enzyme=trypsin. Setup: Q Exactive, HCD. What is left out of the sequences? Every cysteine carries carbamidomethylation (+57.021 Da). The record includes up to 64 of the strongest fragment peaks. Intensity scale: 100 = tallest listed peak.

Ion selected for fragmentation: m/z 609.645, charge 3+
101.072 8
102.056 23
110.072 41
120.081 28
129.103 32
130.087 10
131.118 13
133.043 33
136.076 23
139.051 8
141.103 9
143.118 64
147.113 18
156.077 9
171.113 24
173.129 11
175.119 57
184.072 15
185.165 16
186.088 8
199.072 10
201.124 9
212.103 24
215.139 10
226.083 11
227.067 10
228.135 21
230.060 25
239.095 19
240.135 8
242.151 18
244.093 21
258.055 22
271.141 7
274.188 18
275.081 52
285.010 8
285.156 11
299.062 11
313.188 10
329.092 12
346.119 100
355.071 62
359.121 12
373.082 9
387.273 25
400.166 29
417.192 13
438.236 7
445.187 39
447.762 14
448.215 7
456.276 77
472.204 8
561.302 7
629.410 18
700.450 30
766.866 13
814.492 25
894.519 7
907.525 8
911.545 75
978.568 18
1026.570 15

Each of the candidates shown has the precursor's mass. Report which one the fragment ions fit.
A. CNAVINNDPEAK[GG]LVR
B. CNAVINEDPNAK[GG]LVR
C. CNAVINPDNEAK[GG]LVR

B fits best. Matched b and y ions by option: 8 for A, 12 for B and 8 for C.

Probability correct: 99%
Ions assigned:
102.056,Imm-E
133.043,a1
143.118,AV-CO internal
171.113,AV internal
175.119,y1
186.088,NA internal
212.103,PN internal
226.083,NE-H2O internal
228.135,IN internal
244.093,NE internal
258.055,b2-NH3
274.188,y2
275.081,b2
285.156,NAV internal
329.092,b3-NH3
346.119,b3
359.121,NED internal
387.273,y3
417.192,a4
445.187,b4
447.762,y7-NH3 2+
456.276,y7 2+
472.204,INED internal
629.410,y4
700.450,y5
814.492,y6
894.519,y7-NH3
911.545,y7
1026.570,y8